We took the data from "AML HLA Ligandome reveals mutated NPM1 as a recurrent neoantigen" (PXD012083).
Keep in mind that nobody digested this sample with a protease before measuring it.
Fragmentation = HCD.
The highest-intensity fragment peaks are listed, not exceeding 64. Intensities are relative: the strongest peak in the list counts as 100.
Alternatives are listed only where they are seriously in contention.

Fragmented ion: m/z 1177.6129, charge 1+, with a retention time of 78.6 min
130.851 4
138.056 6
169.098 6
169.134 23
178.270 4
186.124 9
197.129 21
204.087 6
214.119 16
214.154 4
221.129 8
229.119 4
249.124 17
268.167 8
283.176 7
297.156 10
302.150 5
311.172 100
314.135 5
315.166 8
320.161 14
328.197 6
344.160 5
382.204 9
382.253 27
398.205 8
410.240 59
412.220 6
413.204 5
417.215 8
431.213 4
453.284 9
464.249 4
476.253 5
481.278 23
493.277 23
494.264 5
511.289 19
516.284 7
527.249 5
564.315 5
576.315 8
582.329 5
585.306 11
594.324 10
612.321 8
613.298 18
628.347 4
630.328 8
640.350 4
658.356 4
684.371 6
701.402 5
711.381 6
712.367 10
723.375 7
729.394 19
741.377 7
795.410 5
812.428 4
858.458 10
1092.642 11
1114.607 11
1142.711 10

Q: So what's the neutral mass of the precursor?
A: The calculation (m/z − 1.00728) × 1 returns 1176.606 Da.

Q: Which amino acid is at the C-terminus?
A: V, valine.

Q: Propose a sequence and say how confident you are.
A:
* TFAPVNVTTEV, probability 99%

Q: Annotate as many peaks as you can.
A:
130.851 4 ?
138.056 6 ?
169.098 6 ?
169.134 23 ?
178.270 4 ?
186.124 9 ?
197.129 21 ?
204.087 6 ?
214.119 16 ?
214.154 4 ?
221.129 8 a2
229.119 4 y2-H2O
249.124 17 b2
268.167 8 ?
283.176 7 ?
297.156 10 ?
302.150 5 ?
311.172 100 ?
314.135 5 ?
315.166 8 ?
320.161 14 b3
328.197 6 ?
344.160 5 ?
382.204 9 ?
382.253 27 ?
398.205 8 ?
410.240 59 ?
412.220 6 ?
413.204 5 ?
417.215 8 b4
431.213 4 y4-H2O
453.284 9 ?
464.249 4 ?
476.253 5 ?
481.278 23 ?
493.277 23 ?
494.264 5 ?
511.289 19 ?
516.284 7 b5
527.249 5 ?
564.315 5 ?
576.315 8 ?
582.329 5 ?
585.306 11 ?
594.324 10 ?
612.321 8 b6-H2O
613.298 18 b6-NH3
628.347 4 ?
630.328 8 b6
640.350 4 ?
658.356 4 ?
684.371 6 ?
701.402 5 a7
711.381 6 b7-H2O
712.367 10 b7-NH3
723.375 7 ?
729.394 19 b7
741.377 7 ?
795.410 5 ?
812.428 4 b8-H2O
858.458 10 y8
1092.642 11 ?
1114.607 11 ?
1142.711 10 ?

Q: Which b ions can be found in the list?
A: b2, b3, b4, b5, b6 and b7.

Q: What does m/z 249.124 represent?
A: Assignment for m/z 249.124: b2, i.e. the first 2 residues (TF), charge 1+.

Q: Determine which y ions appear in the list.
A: y8.

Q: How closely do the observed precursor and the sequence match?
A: Referenced to the computed m/z of 1177.6099, the error is +2.5 ppm.